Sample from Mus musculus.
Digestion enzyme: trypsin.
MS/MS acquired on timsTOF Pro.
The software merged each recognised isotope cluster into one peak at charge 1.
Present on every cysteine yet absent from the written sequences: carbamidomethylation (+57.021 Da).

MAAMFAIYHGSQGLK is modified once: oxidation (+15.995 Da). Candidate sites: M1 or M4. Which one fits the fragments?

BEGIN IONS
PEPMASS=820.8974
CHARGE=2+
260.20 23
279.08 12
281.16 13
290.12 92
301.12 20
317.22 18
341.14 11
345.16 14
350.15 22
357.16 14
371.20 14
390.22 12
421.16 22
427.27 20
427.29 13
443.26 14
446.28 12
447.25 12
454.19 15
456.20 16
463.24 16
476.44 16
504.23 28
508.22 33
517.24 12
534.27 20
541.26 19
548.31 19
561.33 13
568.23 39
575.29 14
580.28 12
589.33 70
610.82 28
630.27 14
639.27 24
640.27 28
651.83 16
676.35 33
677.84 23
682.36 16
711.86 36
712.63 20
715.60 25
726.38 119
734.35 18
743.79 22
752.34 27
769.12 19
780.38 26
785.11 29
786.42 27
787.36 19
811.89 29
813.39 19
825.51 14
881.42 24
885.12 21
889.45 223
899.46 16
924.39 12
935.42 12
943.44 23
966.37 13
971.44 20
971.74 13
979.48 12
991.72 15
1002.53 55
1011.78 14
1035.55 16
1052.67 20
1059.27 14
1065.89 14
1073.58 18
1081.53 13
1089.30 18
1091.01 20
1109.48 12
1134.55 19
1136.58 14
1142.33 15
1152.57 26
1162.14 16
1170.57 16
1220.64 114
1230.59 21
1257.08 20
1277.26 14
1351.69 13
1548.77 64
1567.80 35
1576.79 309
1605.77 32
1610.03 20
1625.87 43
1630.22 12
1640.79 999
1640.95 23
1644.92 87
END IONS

Localization to M1 is in line with b(3)+ at 290.12, y(12)++ at 676.35 and y(13)++ at 711.86; localization to M4 is not. The modification is placed on M1, which gives M[+15.9949]AAMFAIYHGSQGLK.

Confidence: confident
Annotated peaks: y(2)+ at 260.20; b(3)+ at 290.12; y(3)+ at 317.22; AMF internal at 350.15; b(4)-CH4SO+ at 357.16; b(4)+ at 421.16; y(4)-H2O+ at 427.27; b(5)-CH4SO+ at 504.23; b(5)+ at 568.23; y(6)+ at 589.33; y(11)++ at 610.82; b(6)+ at 639.27; y(12)++ at 676.35; y(13)++ at 711.86; y(7)+ at 726.38; b(7)-H2O+ at 734.35; b(7)+ at 752.34; prec-H2O++ at 811.89; y(8)+ at 889.45; y(9)+ at 1002.53; y(10)+ at 1073.58; b(10)+ at 1109.48; y(11)+ at 1220.64; y(12)+ at 1351.69; prec+ at 1640.79